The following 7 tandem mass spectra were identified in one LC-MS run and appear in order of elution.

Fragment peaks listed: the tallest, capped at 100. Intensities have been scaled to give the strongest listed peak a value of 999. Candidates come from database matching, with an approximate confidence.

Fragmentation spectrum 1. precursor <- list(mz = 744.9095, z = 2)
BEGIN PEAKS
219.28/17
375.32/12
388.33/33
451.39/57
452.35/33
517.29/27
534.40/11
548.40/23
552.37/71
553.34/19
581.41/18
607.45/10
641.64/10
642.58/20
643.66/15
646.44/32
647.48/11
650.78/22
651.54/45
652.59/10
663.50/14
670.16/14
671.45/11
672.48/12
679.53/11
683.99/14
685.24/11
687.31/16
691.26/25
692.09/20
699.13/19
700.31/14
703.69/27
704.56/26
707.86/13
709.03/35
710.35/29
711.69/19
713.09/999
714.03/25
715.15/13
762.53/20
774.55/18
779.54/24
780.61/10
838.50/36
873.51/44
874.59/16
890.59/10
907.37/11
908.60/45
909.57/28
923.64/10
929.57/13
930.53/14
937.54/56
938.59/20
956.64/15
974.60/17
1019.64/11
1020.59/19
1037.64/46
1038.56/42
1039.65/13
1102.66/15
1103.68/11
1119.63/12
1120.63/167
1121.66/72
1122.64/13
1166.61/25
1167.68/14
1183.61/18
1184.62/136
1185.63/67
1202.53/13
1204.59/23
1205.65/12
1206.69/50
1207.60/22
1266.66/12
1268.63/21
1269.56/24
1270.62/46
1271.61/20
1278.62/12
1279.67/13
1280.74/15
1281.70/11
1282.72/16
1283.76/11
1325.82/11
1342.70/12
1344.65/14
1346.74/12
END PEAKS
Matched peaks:
m/z 451.39: y1 +K[+304.2054]
m/z 552.37: y2 +T
m/z 651.54: y3 +V
m/z 779.54: y4 +Q
m/z 908.60: y5 +E
m/z 1037.64: y6 +E
m/z 452.35: b1 +[+304.2054]-M[+15.9949]
m/z 710.35: b3 +EE
m/z 838.50: b4 +Q
m/z 937.54: b5 +V
m/z 1038.56: b6 +T
m/z 652.59: y3 iso1
m/z 780.61: y4 iso1
m/z 938.59: b5 iso1
m/z 1039.65: b6 iso1
Peptide call: [+304.2054]-M[+15.9949]EEQVTK[+304.2054] [0.90]
Elemental formula: C49[13C]14H109N15[15N]2O21S | Bonds covered: 6 of 6 | Protein match: Cappuccino homolog (Mouse) (Bloc1s4, A6IJX8)

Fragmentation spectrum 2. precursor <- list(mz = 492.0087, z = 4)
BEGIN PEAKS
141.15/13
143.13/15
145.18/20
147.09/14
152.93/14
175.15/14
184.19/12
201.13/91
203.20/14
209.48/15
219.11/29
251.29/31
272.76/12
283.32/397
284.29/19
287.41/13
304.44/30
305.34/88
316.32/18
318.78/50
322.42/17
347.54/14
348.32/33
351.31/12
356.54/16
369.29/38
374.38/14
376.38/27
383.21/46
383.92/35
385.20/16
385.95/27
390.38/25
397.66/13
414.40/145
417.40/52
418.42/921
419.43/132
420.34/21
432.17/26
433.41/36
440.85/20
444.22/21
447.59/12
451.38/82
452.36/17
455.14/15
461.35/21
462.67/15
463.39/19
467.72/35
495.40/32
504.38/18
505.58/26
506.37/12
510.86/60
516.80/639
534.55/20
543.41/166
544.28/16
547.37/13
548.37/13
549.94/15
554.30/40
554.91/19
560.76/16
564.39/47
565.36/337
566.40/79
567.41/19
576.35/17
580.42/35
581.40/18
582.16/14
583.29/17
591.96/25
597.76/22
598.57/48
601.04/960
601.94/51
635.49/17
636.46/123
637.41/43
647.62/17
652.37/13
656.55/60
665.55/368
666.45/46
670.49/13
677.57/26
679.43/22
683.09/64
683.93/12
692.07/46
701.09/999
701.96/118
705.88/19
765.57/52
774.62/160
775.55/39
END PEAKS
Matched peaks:
m/z 451.38: y1 +K[+304.2054]
m/z 414.40: y4++ +GYR
m/z 543.41: y6++ +EE
m/z 601.04: y7++ +D
m/z 665.55: y8++ +E
m/z 701.09: y9++ +A
m/z 774.62: y10++ +M[+15.9949]
m/z 516.80: y10+++
m/z 418.42: b1 +[+304.2054]-L
m/z 565.36: b2 +M[+15.9949]
m/z 283.32: b2++
m/z 636.46: b3 +A
m/z 433.41: y1-H2O
m/z 390.38: a1
m/z 419.43: b1 iso1
m/z 452.36: y1 iso1
m/z 566.40: b2 iso1
m/z 637.41: b3 iso1
Peptide call: [+304.2054]-LM[+15.9949]AEDEEGYRK[+304.2054] [0.99]
Elemental formula: C70[13C]14H137N21[15N]2O28S | Bonds covered: 7 of 10

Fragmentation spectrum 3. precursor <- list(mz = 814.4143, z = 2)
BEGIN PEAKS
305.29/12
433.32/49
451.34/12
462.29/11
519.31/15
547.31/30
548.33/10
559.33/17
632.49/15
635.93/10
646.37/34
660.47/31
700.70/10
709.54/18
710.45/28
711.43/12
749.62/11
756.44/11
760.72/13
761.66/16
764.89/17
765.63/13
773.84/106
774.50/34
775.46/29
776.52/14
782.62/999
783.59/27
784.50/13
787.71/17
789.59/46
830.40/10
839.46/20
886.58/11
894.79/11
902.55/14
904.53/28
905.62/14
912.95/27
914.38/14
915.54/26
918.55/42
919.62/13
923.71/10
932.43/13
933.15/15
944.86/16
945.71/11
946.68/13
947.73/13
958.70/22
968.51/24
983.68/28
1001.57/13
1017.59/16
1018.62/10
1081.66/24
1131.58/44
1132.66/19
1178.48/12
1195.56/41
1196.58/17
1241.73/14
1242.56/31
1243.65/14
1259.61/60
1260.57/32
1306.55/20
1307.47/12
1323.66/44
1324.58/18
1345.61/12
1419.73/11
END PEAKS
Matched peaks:
m/z 710.45: y6
m/z 839.46: y7 +E
m/z 968.51: y8 +E
m/z 1081.66: y9 +L
m/z 1195.56: y10 +N
m/z 433.32: b1 +[+304.2054]-Q
m/z 547.31: b2 +N
m/z 660.47: b3 +L
m/z 789.59: b4 +E
m/z 918.55: b5 +E
m/z 1323.66: b9-NH3
m/z 548.33: b2 iso1
m/z 711.43: y6 iso1
m/z 919.62: b5 iso1
m/z 1196.58: y10 iso1
m/z 1324.58: b9-NH3 iso1
Peptide call: [+304.2054]-QNLEETM[+15.9949]SSLR [0.90]
Elemental formula: C59[13C]7H114N19[15N]O25S | Bonds covered: 5 of 10

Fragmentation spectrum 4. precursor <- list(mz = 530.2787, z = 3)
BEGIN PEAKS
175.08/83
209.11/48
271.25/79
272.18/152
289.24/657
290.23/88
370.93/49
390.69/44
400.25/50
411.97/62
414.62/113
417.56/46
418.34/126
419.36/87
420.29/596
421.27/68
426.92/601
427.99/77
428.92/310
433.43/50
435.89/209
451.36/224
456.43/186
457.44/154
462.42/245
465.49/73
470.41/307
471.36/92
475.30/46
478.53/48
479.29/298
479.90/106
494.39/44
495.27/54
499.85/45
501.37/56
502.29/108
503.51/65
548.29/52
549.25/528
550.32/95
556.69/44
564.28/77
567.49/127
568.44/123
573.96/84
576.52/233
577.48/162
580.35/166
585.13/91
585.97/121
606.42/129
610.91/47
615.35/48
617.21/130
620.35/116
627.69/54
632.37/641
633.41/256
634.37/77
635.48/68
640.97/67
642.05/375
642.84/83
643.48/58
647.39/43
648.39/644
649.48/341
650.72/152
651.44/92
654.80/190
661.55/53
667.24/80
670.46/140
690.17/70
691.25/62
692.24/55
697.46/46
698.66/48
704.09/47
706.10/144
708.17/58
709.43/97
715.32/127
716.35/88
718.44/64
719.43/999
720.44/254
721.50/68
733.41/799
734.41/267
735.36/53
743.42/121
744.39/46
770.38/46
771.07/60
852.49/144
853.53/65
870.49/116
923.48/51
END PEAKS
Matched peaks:
m/z 175.08: y1 +R
m/z 289.24: y2 +N
m/z 418.34: y3 +E
m/z 632.37: y5 +LT
m/z 733.41: y6 +T
m/z 870.49: y7 +H
m/z 435.89: y7++
m/z 420.29: b1 +[+304.2054]-D
m/z 549.25: b2 +E
m/z 648.39: b3 +V
m/z 719.43: b4 +A
m/z 428.92: b5++ +H
m/z 479.29: b6++ +T
m/z 272.18: y2-NH3
m/z 400.25: y3-H2O
m/z 502.29: y4-NH3
m/z 852.49: y7-H2O
m/z 470.41: b6-H2O++
m/z 642.05: b9-H2O++
m/z 620.35: a3
m/z 421.27: b1 iso1
m/z 550.32: b2 iso1
m/z 633.41: y5 iso1
m/z 649.48: b3 iso1
m/z 720.44: b4 iso1
m/z 734.41: y6 iso1
m/z 853.53: y7-H2O iso1
Peptide call: [+304.2054]-DEVAHTLTENR [0.99]
Elemental formula: C59[13C]7H109N20[15N]O24 | Bonds covered: 9 of 10 | Protein match: RAC-alpha serine/threonine-protein kinase (Akt1, P47196)

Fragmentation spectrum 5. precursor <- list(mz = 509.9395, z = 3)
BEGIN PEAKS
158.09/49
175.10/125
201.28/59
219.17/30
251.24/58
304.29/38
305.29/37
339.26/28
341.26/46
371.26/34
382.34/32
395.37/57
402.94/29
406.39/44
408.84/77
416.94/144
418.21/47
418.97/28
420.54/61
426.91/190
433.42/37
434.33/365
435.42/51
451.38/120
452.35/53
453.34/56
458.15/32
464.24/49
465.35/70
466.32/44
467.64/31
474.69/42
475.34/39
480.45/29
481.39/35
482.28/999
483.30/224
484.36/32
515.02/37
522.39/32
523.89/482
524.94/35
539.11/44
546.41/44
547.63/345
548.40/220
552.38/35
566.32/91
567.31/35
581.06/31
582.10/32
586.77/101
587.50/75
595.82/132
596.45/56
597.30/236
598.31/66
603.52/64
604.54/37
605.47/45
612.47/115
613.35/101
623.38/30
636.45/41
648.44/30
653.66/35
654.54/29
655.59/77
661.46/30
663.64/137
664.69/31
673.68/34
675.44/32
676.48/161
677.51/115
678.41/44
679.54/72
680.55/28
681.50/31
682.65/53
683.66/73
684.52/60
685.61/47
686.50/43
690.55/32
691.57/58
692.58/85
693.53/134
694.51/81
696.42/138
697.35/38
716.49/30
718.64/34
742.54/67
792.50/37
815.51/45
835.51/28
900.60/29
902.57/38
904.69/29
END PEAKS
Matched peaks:
m/z 175.10: y1 +R
m/z 395.37: y3 +GY
m/z 482.28: y4 +S
m/z 597.30: y5 +D
m/z 696.42: y6 +V
m/z 426.91: y7++ +R
m/z 547.63: y9++ +LE
m/z 434.33: b1 +[+304.2054]-E
m/z 676.48: b3 +LE
m/z 416.94: b4++ +R
m/z 523.89: b6++ +VD
m/z 595.82: b8++ +SG
m/z 648.44: a3
m/z 435.42: b1 iso1
m/z 483.30: y4 iso1
m/z 598.31: y5 iso1
m/z 697.35: y6 iso1
Peptide call: [+304.2054]-ELERVDSGYR [0.99]
Elemental formula: C58[13C]7H106N19[15N]O22 | Bonds covered: 8 of 9 | Protein match: Glutaryl-CoA dehydrogenase, mitochondrial (Gcdh, A6IY64)

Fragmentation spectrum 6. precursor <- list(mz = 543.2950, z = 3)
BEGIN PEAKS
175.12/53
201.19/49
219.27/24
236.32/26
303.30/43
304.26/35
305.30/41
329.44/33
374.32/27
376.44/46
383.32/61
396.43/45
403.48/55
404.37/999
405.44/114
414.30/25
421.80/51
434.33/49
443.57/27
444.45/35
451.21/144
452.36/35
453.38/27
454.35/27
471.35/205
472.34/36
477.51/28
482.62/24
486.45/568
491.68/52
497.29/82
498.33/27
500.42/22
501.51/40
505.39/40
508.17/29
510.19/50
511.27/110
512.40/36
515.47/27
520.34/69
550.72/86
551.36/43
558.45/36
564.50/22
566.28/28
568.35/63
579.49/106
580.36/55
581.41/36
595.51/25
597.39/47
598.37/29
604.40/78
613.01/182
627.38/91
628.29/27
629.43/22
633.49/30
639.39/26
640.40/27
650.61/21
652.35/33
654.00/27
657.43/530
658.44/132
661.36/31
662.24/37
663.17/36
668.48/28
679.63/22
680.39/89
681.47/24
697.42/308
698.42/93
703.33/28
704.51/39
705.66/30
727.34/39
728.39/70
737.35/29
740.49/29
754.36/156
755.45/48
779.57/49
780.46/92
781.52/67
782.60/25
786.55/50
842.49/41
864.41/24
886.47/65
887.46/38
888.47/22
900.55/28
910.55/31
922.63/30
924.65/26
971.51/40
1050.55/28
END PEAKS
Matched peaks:
m/z 175.12: y1 +R
m/z 303.30: y2 +Q
m/z 374.32: y3 +A
m/z 471.35: y4 +P
m/z 657.43: y6 +EG
m/z 728.39: y7 +A
m/z 842.49: y8 +N
m/z 421.80: y8++
m/z 971.51: y9 +E
m/z 613.01: y12++ +PGV
m/z 404.37: b1 +[+304.2054]-V
m/z 558.45: b3 +PG
m/z 786.55: b5 +VE
m/z 900.55: b6 +N
m/z 451.21: b6++
m/z 550.72: b8++ +AE
m/z 579.49: b9++ +G
m/z 511.27: y5-NH3
m/z 486.45: y9++ or b7++
m/z 405.44: b1 iso1
m/z 472.34: y4 iso1
m/z 512.40: y5-NH3 iso1
m/z 658.44: y6 iso1
Peptide call: [+304.2054]-VPGVENAEGPAQR [0.99]
Elemental formula: C62[13C]7H114N21[15N]O23 | Bonds covered: 11 of 12 | Protein match: Protein phosphatase 1 regulatory subunit (Ppp1r12c, A0A0G2K4R1)

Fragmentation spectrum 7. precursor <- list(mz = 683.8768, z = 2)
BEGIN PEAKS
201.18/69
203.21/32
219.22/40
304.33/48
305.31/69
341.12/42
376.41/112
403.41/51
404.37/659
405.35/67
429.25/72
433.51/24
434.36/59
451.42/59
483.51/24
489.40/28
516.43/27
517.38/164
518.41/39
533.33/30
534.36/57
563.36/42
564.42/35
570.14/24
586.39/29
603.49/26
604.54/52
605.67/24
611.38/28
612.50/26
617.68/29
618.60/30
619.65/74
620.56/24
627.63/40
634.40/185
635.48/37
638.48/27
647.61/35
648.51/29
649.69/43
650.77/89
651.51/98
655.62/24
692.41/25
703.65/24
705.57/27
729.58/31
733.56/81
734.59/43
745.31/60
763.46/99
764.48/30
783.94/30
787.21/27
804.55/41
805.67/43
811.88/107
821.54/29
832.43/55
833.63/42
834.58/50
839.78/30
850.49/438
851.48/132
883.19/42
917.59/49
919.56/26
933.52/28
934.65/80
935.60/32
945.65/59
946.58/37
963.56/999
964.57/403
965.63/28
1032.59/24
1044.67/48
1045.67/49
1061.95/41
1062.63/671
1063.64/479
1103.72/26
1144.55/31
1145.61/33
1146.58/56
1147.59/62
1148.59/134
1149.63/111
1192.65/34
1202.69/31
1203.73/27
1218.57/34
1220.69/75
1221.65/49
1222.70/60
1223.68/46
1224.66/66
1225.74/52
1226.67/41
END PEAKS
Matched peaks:
m/z 533.33: y5
m/z 634.40: y6 +T
m/z 763.46: y7 +E
m/z 850.49: y8 +S
m/z 963.56: y9 +L
m/z 517.38: b2 +[+304.2054]-VL
m/z 604.54: b3 +S
m/z 733.56: b4 +E
m/z 834.58: b5 +T
m/z 1192.65: b9
m/z 832.43: y8-H2O
m/z 586.39: b3-H2O
m/z 1032.59: b7-H2O
m/z 1103.72: b8-H2O
m/z 376.41: a1
m/z 489.40: a2
m/z 705.57: a4
m/z 404.37: b1 or y4
m/z 518.41: b2 iso1
m/z 605.67: b3 iso1
m/z 635.48: y6 iso1
m/z 734.59: b4 iso1
m/z 764.48: y7 iso1
m/z 851.48: y8 iso1
m/z 964.57: y9 iso1
Peptide call: [+304.2054]-VLSETESAAR [0.99]
Elemental formula: C50[13C]7H99N16[15N]O21 | Bonds covered: 6 of 9

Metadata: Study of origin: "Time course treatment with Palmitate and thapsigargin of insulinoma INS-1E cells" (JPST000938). The sample was taken from Rattus rattus. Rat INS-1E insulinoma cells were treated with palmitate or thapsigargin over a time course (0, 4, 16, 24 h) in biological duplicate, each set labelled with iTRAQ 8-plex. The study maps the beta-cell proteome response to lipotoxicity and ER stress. The digesting enzyme was trypsin. MS2 spectra: CID, acquired on LTQ Orbitrap Velos. Fragments were measured at unit resolution, so match them within 0.5 m/z.